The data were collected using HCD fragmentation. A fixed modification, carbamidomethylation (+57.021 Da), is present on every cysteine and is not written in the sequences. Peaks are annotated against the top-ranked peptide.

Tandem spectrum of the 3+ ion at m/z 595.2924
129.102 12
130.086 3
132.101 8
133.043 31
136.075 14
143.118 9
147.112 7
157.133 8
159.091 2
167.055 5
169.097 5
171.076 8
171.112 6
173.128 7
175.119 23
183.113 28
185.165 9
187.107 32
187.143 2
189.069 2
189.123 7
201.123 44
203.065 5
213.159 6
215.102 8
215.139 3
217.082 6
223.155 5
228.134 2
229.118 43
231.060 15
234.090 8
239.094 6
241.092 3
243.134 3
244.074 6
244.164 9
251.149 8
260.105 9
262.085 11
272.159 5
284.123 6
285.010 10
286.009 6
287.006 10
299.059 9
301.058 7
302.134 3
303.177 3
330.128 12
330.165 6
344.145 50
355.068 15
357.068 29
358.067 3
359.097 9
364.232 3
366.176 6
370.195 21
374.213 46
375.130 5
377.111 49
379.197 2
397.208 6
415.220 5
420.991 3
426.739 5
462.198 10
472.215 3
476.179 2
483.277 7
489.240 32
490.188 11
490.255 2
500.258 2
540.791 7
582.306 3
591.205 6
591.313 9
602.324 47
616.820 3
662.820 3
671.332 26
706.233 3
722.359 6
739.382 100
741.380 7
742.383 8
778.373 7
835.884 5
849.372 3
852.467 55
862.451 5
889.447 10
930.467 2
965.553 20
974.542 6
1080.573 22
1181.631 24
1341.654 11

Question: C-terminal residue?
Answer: Arginine, R.

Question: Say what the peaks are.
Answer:
mz,ion
133.043,imm(C(cam))
175.119,y1
187.107,int DV-28
201.123,a2
203.065,int DD-28
215.102,int DV
217.082,int TD
223.155,int IH-28
229.118,b2
231.060,int DD
234.090,int CT-28
244.074,int CT-18
251.149,int IH
260.105,int VC
262.085,int CT
303.177,y2
330.128,int DDV
330.165,int TDI
344.145,b3
364.232,int IIH
366.176,int HLD
370.195,y6^2+
374.213,y3
375.130,int DVC
377.111,int CTD
426.739,y7^2+
472.215,y4-17
476.179,int DVCT
483.277,y8^2+
489.240,y4
540.791,y9^2+
582.306,y10-18^2+
591.313,y10^2+
602.324,y5
662.820,y11-17^2+
671.332,y11^2+
722.359,y6-17
739.382,y6
778.373,y13^2+
835.884,y14^2+
852.467,y7
965.553,y8
1080.573,y9
1181.631,y10
1341.654,y11

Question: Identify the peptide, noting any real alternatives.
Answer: LDDVCTDIIHLDAQR (confidence 99%)

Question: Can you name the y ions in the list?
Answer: y1, y2, y3, y4, y5, y6, y7, y8, y9, y10, y11, y13 and y14.